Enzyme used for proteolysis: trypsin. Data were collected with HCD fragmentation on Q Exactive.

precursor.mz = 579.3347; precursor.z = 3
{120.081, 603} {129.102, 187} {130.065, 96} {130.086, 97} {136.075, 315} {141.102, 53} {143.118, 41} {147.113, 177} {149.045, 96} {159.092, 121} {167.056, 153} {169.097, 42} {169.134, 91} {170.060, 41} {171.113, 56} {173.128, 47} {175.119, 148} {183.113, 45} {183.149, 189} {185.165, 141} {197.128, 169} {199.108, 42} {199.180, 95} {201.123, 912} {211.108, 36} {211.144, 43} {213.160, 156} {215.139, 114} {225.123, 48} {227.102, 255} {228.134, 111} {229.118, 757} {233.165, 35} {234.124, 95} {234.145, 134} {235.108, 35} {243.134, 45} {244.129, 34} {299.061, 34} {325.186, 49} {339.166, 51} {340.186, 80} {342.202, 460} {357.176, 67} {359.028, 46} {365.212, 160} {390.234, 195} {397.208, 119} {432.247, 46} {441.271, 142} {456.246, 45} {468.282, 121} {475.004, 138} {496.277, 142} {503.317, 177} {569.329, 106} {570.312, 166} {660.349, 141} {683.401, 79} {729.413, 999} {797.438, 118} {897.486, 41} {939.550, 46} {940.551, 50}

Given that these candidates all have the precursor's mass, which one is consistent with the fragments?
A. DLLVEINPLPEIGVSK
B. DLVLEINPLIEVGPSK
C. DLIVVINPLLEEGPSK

Choose A, DLLVEINPLPEIGVSK. The number of matched b and y ions is 13 for A, 10 for B and 5 for C.

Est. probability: 99%
Annotated peaks:
y1 147.113
y2 234.145
y4 390.234
y5 503.317
y7 729.413
y7++ 365.212
y9 939.550
b2 229.118
b3 342.202
b4 441.271
b5 570.312
b6 683.401
b7 797.438
y1-H2O 129.102
y1-NH3 130.086
b2-H2O 211.108
a2 201.123
int IG-CO 143.118
int IG 171.113
int PL-CO 183.149
int LV-CO 185.165
int PE-CO 199.108
int PL 211.144
int LV 213.160
int EI-CO 215.139
int EI-H2O 225.123
int PE 227.102
int IN 228.134
int EI 243.134
int GVS 244.129
int INP 325.186
int EIN-H2O 339.166
int LPE 340.186
int EIN 357.176
int PEIG 397.208
int VEIN 456.246
int PEIGV 496.277
y9 isotope 940.551